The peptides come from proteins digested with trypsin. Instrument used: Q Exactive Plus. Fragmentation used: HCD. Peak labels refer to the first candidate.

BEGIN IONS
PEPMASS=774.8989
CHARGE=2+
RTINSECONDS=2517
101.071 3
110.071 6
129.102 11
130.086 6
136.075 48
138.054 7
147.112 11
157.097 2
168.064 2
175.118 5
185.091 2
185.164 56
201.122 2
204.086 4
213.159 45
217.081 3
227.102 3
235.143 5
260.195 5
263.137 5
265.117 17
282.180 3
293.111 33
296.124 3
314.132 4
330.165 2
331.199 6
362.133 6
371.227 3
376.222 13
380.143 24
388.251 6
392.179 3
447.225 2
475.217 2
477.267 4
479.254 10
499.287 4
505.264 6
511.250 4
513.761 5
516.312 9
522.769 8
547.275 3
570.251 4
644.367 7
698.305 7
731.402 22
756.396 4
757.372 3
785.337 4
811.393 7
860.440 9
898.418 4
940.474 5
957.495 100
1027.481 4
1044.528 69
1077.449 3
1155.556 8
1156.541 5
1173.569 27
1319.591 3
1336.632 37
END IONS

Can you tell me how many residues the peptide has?
A total of 13 residues.

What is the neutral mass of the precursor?
It comes to 1547.783 Da, via (m/z − 1.00728) × 2.

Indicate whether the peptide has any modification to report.
Nope.

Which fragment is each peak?
957.495  y8
1044.528  y9
185.164  a2
136.075  Imm-Y
213.159  b2
1336.632  y11
293.111  int(YE)
1173.569  y10
380.143  int(YES)
731.402  y6
265.117  int(YE-CO)
376.222  b3
129.102  y1-H2O
147.112  y1
479.254  y8++
860.440  y7
516.312  y4
1155.556  y10-H2O
522.769  y9++
698.305  int(PESQQQ)
644.367  y5
388.251  y3
505.264  b4
362.133  int(YES-H2O)
130.086  y1-NH3
940.474  y8-NH3
1156.541  y10-NH3
263.137  int(VY)
260.195  y2
235.143  int(VY-CO)
513.761  y9-H2O++
570.251  int(PESQQ)
314.132  int(ESP)
499.287  y4-NH3
477.267  a4
392.179  int(VYE)
101.071  Imm-Q
217.081  int(ES)
371.227  y3-NH3
227.102  int(PE)
296.124  int(ESP-H2O)
157.097  int(SP-CO)
185.091  int(SP)

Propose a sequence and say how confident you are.
LVYESPESQQQIK
Probability: 0.99
Lower-ranked matches: none found

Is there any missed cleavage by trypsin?
There are none.

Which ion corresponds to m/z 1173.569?
That peak, m/z 1173.569, is y10: the last 10 residues (ESPESQQQIK), charge 1+.

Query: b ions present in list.
b2, b3 and b4.

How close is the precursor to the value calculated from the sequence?
Against the calculated m/z of 774.8988, the error is +0.1 ppm.